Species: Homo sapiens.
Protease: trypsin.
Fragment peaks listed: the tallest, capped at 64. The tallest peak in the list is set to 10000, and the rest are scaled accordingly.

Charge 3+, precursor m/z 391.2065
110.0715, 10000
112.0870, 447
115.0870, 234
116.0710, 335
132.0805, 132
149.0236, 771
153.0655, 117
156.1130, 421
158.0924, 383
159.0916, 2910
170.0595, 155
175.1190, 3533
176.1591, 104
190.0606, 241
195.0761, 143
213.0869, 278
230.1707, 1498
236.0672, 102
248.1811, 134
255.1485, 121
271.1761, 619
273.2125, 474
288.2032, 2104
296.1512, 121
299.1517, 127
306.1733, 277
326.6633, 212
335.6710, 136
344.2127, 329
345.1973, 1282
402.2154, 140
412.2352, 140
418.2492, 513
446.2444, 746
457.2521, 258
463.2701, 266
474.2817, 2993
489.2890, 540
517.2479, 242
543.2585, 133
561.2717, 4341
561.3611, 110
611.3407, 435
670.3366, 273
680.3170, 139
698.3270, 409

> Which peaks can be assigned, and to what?
m/z 175.12: y1 +R
m/z 288.20: y2 +L
m/z 474.28: y3 +W
m/z 611.34: y4 +H
m/z 306.17: y4++
m/z 345.20: b1 +(+229.16)-D
m/z 446.24: b2 +T
m/z 561.27: b3 +D
m/z 698.33: b4 +H
m/z 158.09: y1-NH3
m/z 271.18: y2-NH3
m/z 457.25: y3-NH3
m/z 543.26: b3-H2O
m/z 680.32: b4-H2O
m/z 418.25: a2
m/z 670.34: a4
m/z 110.07: immonium H
m/z 112.09: immonium R-NH3
m/z 159.09: immonium W
m/z 230.17: cleaved tag

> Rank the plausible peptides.
(+229.16)-DTDHWLR
Match probability: 99%

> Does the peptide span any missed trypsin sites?
The peptide contains none.